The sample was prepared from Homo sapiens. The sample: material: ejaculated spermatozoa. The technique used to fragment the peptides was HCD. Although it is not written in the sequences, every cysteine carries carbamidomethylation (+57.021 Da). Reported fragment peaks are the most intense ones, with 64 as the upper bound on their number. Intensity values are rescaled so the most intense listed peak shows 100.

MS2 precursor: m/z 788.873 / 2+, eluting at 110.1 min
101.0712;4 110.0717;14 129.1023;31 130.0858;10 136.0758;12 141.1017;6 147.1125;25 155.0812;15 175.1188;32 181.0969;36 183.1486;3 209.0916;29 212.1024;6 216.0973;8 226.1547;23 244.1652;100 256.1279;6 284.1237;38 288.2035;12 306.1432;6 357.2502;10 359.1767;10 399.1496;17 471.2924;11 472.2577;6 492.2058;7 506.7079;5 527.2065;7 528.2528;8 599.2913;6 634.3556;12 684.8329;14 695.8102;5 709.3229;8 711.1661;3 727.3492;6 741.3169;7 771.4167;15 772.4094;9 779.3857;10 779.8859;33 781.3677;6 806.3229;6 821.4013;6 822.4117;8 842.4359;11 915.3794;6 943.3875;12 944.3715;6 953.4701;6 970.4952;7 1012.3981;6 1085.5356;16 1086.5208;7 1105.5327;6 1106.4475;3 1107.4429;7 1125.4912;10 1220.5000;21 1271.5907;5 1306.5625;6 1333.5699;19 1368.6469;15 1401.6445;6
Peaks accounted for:
147.11: y1 +K
244.17: y2 +P
357.25: y3 +L
471.29: y4 +N
634.36: y5 +Y
771.42: y6 +H
842.44: y7 +A
970.50: y8 +Q
1085.54: y9 +D
1271.59: y11 +GE
1368.65: y12 +P
684.83: y12^2
209.09: b2 +(pyro)-QP
306.14: b3 +P
492.21: b5 +GE
806.32: b8 +DQA
943.39: b9 +H
1106.45: b10 +Y
1220.50: b11 +N
1333.57: b12 +L
129.10: y1-18
130.09: y1-17
226.15: y2-18
953.47: y8-17
599.29: y10-17^2
181.10: a2
155.08: PG internal
284.12: PGE internal
399.15: PGED internal
527.21: PGEDQ internal
528.25: HYNL internal
101.07: imm(Q)
110.07: imm(H)
136.08: imm(Y)
Ranked matches:
- (pyro)-QPPGEDQAHYNLPK 99%
Bond coverage: 11 of 13 | Protein: Leucine-rich repeat-containing protein 37B (LRRC37B, Q96QE4) | Residues: 327-340 | Observed mass: 1575.731 Da